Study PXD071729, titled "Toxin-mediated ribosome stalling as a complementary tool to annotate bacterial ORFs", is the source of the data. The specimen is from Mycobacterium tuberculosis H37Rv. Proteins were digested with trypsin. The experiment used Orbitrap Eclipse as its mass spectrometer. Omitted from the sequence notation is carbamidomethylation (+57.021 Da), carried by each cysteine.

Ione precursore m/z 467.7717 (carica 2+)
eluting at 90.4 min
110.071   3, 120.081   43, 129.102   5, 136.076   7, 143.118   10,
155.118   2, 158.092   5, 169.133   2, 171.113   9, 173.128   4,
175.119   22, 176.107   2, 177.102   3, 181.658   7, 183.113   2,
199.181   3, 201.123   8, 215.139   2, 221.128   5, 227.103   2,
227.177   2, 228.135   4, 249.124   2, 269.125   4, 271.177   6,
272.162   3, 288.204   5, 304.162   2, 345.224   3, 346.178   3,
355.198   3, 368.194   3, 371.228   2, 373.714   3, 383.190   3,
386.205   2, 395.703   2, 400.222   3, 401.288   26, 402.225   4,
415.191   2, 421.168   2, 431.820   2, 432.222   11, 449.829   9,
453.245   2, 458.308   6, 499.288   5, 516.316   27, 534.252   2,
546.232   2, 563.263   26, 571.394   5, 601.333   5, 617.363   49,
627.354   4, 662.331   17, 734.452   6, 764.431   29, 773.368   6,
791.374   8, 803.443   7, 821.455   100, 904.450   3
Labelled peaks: 821.455 y7; 617.363 y5; 120.081 Imm-F; 764.431 y6; 516.316 y4; 401.288 y3; 175.119 y1; 143.118 a2; 171.113 b2; 803.443 y7-H2O; 271.177 y2-NH3; 221.128 internal FT-CO; 158.092 y1-NH3; 288.204 y2; 499.288 y4-NH3; 402.225 y7-H2O^2+; 199.181 internal II-CO; 373.714 y6-H2O^2+; 249.124 internal FT; 227.177 internal II; 534.252 b5
Best hit: LGFTDIIR
Conf.: confident
Modified residues: none | Elemental formula: C43H71N11O12 | Calculated mass: 933.5284 Da | Bonds covered: 7 of 7 | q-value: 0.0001 | Neutral mass: 933.529 Da
Probable co-eluting peptide: VQSALLEVMQER (3+, m/z 468.25): 228.135 b2; 304.162 y2; 386.205 b4; 432.222 y3; 563.263 y4; 662.331 y5; 791.374 y6